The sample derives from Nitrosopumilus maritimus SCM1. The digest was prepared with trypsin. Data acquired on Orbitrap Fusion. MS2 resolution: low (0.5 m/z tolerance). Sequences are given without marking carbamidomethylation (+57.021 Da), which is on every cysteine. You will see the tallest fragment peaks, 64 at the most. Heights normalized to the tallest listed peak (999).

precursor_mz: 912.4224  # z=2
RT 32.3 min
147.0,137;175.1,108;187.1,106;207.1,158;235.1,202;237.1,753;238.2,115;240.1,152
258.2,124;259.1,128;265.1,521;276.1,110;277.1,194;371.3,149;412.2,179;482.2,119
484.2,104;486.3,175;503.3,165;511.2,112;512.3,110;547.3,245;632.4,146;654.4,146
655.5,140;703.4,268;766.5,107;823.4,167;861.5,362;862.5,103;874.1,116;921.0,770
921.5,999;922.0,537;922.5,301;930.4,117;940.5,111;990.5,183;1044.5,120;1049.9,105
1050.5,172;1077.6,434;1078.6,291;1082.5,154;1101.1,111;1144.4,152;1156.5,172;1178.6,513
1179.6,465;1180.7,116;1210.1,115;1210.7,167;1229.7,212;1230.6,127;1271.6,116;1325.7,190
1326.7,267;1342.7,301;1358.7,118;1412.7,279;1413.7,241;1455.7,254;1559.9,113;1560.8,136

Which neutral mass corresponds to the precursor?
1822.830 Da, where the mass equals 2 times (m/z − 1.00728).

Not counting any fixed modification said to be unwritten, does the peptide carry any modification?
No, none to report.

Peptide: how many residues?
16 residues in total.

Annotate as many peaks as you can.
237.1 [a2], 265.1 [b2], 1178.6 [y11], 1179.6 [y11 M+1], 1077.6 [y10], 861.5 [y8], 1078.6 [y10 M+1], 1412.7 [y13], 703.4 [y6], 1413.7 [y13 M+1], 1325.7 [y12], 990.5 [y9], 412.2 [b3], 486.3 [y4-NH3], 1050.5 [b9], 503.3 [y4], 371.3 [y3-H2O], 632.4 [y5], 147.0 [y1], 1560.8 [y14 M+1], 258.2 [y2-H2O], 1559.9 [y14], 276.1 [y2], 862.5 [y8 M+1]

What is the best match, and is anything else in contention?
TYFSFTSESAAENLEK - high, 99%

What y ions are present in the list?
y1, y2, y4, y5, y6, y8, y9, y10, y11, y12, y13 and y14.